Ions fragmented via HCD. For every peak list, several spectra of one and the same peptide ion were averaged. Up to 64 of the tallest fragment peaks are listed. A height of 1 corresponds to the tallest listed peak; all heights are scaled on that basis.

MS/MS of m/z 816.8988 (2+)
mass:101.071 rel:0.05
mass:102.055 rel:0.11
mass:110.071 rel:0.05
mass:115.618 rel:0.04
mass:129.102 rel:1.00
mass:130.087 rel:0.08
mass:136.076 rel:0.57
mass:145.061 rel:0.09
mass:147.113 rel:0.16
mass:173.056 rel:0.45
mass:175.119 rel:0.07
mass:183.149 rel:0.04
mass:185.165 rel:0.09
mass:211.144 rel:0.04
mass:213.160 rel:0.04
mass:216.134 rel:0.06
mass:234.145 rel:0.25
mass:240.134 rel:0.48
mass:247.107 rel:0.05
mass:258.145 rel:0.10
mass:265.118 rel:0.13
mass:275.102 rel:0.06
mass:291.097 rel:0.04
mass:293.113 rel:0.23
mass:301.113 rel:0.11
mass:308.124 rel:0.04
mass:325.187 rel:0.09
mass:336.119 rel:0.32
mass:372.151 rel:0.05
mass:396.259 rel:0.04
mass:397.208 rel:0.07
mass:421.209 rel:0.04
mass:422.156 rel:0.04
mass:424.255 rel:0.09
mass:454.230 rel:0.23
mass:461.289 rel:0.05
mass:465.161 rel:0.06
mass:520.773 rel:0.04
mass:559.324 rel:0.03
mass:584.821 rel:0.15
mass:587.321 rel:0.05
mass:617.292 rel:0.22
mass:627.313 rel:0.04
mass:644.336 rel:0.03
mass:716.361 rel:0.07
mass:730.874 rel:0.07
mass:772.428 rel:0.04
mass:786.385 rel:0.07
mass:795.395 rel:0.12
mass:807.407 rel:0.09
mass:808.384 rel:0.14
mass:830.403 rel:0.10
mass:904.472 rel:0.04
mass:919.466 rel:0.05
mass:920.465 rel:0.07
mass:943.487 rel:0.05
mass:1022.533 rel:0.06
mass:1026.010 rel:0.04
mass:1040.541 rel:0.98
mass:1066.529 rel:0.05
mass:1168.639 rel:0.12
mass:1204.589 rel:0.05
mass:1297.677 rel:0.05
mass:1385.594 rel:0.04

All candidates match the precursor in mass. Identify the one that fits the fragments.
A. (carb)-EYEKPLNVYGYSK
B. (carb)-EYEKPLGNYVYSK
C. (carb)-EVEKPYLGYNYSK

It is A, (carb)-EYEKPLNVYGYSK. The b and y ions that match come to 17 for A, 14 for B and 5 for C.

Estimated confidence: 99%
Ions assigned: 102.06 [imm(E)], 129.10 [y1-H2O], 130.09 [y1-NH3], 136.08 [imm(Y)], 145.06 [a1], 147.11 [y1], 173.06 [b1], 183.15 [internal PL-CO], 211.14 [internal PL], 216.13 [y2-H2O], 234.15 [y2], 240.13 [internal EK-H2O], 258.15 [internal EK], 265.12 [internal YE-CO], 275.10 [internal YE-H2O], 293.11 [internal YE], 308.12 [a2], 325.19 [internal PLN], 336.12 [b2], 397.21 [y3], 421.21 [internal YEK], 424.26 [internal PLNV], 454.23 [y4], 465.16 [b3], 520.77 [y9^2], 584.82 [y10^2], 587.32 [internal PLNVY], 617.29 [y5], 644.34 [internal PLNVYG], 716.36 [y6], 730.87 [y12^2], 808.38 [parent-NH3^2], 830.40 [y7], 943.49 [y8], 1022.53 [y9-H2O], 1040.54 [y9], 1168.64 [y10], 1297.68 [y11]